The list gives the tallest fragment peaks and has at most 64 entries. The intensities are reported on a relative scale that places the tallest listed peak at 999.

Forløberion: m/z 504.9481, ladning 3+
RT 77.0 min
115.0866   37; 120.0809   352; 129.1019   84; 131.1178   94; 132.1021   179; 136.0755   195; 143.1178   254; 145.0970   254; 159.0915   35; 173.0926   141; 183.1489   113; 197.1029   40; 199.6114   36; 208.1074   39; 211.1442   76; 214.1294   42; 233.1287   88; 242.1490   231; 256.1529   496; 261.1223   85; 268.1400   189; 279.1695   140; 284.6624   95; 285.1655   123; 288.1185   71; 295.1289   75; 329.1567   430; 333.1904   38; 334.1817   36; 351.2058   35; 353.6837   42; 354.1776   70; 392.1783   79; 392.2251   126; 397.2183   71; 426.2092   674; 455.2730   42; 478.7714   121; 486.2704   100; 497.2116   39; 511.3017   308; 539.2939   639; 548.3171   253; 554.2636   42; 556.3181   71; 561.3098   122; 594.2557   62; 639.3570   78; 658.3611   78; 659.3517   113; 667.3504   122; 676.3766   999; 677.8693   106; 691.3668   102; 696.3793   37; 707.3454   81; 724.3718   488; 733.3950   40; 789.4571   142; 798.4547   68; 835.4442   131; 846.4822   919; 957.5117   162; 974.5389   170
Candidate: GRDPLQGIQRPYL (prob. 0.99)
Mods: none; Theoretical neutral mass: 1511.8209 Da; Intensity explained: 67%; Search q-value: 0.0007; Protein: Uncharacterized protein (NEMVEDRAFT_v1g243872, A7SA07); Cleavage: one end was not made by the enzyme; Order not shown by the fragments: G1-R2, P11-Y12
Assignments:
ion	m/z
y5	676.3766
y7	846.4822
b4	426.2092
b5	539.2939
b7	724.3718
b3	329.1567
a5	511.3017
y4	548.3171
int(LQ)	242.1490
Y immonium	136.0755
y1	132.1021
y8	974.5389
y8-NH3	957.5117
y6	789.4571
int(QR)	285.1655
b6	667.3504
b10++	561.3098
y5-NH3	659.3517
int(PL-CO)	183.1489
b12++	691.3668
int(PY-CO)	233.1287
int(PY)	261.1223
b7-NH3	707.3454
a6	639.3570
int(PL)	211.1442
b7-NH3++	354.1776
int(GIQR)	455.2730
b7-H2O++	353.6837
b2	214.1294
b2-NH3	197.1029
a7	696.3793
b6++	334.1817

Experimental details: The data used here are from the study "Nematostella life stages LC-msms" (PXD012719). The sample originates from Nematostella vectensis. Protein cleavage by trypsin. These are HCD spectra acquired on Q Exactive.